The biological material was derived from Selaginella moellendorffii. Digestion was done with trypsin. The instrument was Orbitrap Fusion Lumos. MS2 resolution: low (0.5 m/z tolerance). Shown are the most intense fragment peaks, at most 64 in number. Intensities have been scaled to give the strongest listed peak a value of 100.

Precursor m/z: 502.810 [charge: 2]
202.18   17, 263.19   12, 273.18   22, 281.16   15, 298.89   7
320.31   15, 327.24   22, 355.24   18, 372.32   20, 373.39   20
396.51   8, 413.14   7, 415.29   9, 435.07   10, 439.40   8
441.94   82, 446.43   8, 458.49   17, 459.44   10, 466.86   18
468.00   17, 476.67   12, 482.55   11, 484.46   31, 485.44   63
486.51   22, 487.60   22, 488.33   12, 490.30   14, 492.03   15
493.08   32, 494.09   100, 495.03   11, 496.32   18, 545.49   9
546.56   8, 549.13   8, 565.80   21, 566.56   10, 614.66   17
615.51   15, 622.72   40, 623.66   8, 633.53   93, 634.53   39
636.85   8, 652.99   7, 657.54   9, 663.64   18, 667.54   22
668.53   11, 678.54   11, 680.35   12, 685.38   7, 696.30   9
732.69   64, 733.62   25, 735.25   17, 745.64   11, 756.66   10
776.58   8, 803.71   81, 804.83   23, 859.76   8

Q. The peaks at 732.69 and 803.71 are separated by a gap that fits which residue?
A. The difference is 71.02, which corresponds to alanine (A), residue mass 71.04.

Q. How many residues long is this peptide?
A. 9 residues long.

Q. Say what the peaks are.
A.
494.09  parent-H2O²⁺
633.53  y5
803.71  y7
732.69  y6
634.53  y5 M+1
733.62  y6 M+1
804.83  y7 M+1
486.51  y4
273.18  b3
372.32  b4
373.39  y3
355.24  b4-NH3
202.18  b2
745.64  b7

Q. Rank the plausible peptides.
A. SNAVFLLLK (prob. 99%)

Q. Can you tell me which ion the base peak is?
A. The ion parent-H2O²⁺ accounts for m/z 494.09: the whole peptide after loss of water.